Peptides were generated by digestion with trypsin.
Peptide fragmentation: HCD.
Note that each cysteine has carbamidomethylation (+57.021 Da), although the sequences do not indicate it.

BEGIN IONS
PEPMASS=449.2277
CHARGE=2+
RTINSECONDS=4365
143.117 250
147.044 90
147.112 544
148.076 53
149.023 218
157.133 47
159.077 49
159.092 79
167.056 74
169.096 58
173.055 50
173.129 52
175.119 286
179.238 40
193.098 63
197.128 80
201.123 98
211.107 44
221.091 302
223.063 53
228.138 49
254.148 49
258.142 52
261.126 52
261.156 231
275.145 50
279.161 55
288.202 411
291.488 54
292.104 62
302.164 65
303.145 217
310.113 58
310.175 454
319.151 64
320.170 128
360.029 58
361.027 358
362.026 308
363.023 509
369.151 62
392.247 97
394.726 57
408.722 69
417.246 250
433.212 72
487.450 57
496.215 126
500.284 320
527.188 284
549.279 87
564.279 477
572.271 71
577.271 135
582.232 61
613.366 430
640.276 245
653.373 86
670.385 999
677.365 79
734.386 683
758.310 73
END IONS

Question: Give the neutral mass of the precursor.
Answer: 896.441 Da, i.e. (m/z − 1.00728) × 2.

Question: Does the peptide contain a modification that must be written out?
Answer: Yes. Reportable: oxidation on M4.

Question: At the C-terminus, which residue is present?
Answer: Arginine, written R.

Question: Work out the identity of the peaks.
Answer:
175.119 → y1
288.202 → y2
417.246 → y3
564.279 → y4
677.365 → y5
734.386 → y6
221.091 → b2
500.284 → y4-CH4SO
613.366 → y5-CH4SO
670.385 → y6-CH4SO
193.098 → a2

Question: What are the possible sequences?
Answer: YGLM[Oxidation]ELR
Estimated probability: 0.99

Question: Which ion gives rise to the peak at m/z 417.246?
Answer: You are looking at y3 at m/z 417.246, which corresponds to the last 3 residues (ELR), charge 1+.

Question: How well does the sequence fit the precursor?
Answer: Taking 449.2286 as the calculated m/z, the error equals -1.9 ppm.

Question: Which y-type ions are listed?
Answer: y1, y2, y3, y4, y5 and y6.

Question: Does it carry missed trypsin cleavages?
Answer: It has none.